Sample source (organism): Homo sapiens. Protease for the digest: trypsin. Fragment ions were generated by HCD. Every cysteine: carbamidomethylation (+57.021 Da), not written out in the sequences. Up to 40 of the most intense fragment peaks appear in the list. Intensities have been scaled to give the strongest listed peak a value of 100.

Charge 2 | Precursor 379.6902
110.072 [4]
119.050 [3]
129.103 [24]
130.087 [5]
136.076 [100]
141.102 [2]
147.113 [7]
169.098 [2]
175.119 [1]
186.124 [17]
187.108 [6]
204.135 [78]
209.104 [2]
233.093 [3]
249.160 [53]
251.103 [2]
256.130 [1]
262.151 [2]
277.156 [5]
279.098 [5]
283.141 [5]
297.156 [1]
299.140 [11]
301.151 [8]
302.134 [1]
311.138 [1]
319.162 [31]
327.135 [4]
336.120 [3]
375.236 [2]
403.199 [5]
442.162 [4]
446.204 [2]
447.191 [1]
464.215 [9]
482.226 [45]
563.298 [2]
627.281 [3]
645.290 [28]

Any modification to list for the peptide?
No modifications to list.

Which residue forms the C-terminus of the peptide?
Lysine, K.

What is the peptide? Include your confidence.
LYYDGK
Confidence: almost certain, 99%

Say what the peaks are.
136.076 = imm(Y); 204.135 = y2+; 249.160 = a2+; 482.226 = y4+; 319.162 = y3+; 645.290 = y5+; 129.103 = y1-H2O+; 186.124 = y2-H2O+; 299.140 = YY-CO internal; 464.215 = y4-H2O+; 301.151 = y3-H2O+; 147.113 = y1+; 187.108 = y2-NH3+; 130.087 = y1-NH3+; 277.156 = b2+; 279.098 = YD internal; 327.135 = YY internal; 442.162 = YYD internal; 336.120 = YDG internal; 627.281 = y5-H2O+; 251.103 = YD-CO internal; 302.134 = y3-NH3+

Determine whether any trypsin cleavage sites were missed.
There are none.

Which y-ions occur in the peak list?
y1, y2, y3, y4 and y5.